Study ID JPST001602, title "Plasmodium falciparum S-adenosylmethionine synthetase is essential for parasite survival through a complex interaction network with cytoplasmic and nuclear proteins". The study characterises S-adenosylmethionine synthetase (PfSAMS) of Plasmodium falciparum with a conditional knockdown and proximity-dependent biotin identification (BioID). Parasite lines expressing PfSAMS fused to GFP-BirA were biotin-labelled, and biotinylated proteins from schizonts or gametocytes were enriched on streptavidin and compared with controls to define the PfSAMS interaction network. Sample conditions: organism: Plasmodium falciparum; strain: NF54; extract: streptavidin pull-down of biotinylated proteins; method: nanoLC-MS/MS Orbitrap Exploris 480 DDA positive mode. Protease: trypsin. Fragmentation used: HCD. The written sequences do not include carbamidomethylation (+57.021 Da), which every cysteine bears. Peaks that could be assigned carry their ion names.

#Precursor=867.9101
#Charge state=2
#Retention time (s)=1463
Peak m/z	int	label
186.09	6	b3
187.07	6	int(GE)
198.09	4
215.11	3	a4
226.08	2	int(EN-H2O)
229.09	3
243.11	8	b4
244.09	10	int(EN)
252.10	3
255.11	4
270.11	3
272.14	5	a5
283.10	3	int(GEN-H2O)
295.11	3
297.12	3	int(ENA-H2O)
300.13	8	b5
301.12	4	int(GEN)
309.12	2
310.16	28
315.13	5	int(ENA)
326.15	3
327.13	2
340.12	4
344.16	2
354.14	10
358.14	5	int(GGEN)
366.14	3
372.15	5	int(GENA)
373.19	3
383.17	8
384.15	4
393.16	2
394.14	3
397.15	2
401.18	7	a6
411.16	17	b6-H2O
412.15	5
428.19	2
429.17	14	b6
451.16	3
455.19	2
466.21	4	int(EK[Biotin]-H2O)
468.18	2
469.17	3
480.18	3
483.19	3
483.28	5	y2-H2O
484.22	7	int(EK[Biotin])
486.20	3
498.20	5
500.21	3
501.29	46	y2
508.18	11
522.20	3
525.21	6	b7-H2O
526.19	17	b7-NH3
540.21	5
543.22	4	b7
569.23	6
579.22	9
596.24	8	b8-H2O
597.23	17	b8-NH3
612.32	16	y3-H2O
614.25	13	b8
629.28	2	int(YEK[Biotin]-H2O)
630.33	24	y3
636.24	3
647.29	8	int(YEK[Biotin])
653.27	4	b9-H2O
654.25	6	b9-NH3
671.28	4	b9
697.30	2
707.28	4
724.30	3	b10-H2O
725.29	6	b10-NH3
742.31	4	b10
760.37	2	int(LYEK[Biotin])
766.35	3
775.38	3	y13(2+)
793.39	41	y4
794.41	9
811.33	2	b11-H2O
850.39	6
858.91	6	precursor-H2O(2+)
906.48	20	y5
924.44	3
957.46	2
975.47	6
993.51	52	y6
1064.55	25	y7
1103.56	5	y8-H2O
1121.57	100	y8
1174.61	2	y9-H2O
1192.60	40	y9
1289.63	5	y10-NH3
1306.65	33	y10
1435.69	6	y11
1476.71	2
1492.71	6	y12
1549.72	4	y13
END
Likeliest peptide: GGAGGENAGASLYEK[Biotin]K
Match probability: 0.75
Next best: GGAGGENAGASLYEKK[Biotin], 0.15